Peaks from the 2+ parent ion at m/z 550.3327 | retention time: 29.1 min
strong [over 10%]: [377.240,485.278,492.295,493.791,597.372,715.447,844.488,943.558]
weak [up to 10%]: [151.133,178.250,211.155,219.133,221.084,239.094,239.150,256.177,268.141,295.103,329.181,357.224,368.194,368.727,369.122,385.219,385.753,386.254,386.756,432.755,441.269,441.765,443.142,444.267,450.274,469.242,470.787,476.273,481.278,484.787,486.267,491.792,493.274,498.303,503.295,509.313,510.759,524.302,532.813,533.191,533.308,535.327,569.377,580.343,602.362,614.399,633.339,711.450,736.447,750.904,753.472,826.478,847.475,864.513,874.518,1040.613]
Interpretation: RVEIVRQSL
Confidence: 99%
Modified residues: none
Formula: C47H86N16O14
Precursor error: -0.1 ppm
Share of listed intensity explained: 42%
Bond coverage: 8 of 8
Species: Homo sapiens
Measured neutral mass: 1098.651 Da
Peak assignments: y4-H2O+ 485.278, y6+ 715.447, b5+ 597.372, b6++ 377.240, y8+ 943.558, y7+ 844.488, b3+ 385.219, b8++ 484.787, b6-NH3+ 736.447, b7-NH3+ 864.513, b4+ 498.303, y5+ 602.362, b8-NH3++ 476.273, b5-NH3+ 580.343, b7-NH3++ 432.755, b7++ 441.269, y4-NH3+ 486.267, a5+ 569.377, b6-NH3++ 368.727, b6+ 753.472, y7-H2O+ 826.478, a3+ 357.224, y3-H2O+ 329.181, y4+ 503.295, b2+ 256.177, b3-NH3+ 368.194, b4-NH3+ 481.278, y2+ 219.133, b2-NH3+ 239.150

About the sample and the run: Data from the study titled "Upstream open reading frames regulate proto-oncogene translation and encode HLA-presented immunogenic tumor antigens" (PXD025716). In terms of species, the sample is from Homo sapiens. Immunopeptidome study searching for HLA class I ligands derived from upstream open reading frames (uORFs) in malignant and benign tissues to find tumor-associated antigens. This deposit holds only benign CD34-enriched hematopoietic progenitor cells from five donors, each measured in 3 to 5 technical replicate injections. Sample details: material: CD34-enriched hematopoietic progenitor cells from mobilized blood; clinical group: benign (no hematological malignancy); extract: HLA class I peptides (W6/32 immunoaffinity); method: nano-LC-MS/MS, Orbitrap Fusion Lumos, CID, positive. Digestion enzyme: none used. Fragmentation | CID.